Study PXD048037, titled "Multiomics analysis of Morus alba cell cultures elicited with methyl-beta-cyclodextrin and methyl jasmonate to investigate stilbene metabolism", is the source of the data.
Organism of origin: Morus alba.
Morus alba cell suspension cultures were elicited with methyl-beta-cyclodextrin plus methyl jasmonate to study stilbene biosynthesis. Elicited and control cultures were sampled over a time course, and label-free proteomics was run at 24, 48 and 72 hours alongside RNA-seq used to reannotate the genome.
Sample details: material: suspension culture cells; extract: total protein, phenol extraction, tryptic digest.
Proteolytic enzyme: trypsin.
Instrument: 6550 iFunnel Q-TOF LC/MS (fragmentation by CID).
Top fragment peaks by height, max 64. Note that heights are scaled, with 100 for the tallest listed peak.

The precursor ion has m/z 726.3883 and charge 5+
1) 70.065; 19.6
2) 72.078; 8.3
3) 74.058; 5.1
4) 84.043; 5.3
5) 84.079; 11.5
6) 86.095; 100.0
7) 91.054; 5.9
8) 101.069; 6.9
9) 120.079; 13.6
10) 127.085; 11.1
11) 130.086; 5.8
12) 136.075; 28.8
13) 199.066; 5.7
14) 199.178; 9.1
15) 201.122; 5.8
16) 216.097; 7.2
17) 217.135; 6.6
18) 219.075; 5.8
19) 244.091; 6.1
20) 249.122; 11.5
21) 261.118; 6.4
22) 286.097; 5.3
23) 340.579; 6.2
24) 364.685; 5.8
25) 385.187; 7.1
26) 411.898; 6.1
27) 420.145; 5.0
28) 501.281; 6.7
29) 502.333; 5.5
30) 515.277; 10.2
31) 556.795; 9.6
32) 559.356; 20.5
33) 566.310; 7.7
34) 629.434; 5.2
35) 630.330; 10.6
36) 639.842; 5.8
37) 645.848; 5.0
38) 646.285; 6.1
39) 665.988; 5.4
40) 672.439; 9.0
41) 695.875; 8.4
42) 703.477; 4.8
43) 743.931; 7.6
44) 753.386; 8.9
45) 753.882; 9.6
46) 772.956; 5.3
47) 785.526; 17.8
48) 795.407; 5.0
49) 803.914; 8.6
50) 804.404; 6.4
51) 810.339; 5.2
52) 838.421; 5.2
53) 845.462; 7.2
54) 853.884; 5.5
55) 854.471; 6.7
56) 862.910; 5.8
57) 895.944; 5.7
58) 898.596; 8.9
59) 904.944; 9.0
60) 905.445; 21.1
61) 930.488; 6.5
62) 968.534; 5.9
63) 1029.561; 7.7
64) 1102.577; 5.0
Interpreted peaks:
mz,ion
502.333,y(4)
559.356,y(5)
672.439,y(6)
785.526,y(7)
898.596,y(8)
743.931,y(13)^2
930.488,b(9)
1029.561,b(10)
515.277,b(10)^2
695.875,b(13)^2
753.386,b(14)^2
803.914,b(15)^2
904.944,b(17)^2
130.086,y(1)-NH3
845.462,y(15)-NH3^2
556.795,b(11)-H2O^2
630.330,b(12)-H2O^2
838.421,b(16)-H2O^2
895.944,b(17)-H2O^2
199.178,a(2)
201.122,VT internal
216.097,TN internal
244.091,NE internal
249.122,TF internal
70.065,Imm-P
84.043,Imm-E-H2O
86.095,Imm-L/I
120.079,Imm-F
136.075,Imm-Y
753.882,b(14)^2 M+1
Peptide call: LIHHAVDSGVTFLDTSDLYGPFTNEILLGK[+43.0058]ALK - 35%; else another sequence or form - 65%
Measured neutral mass: 3626.905 Da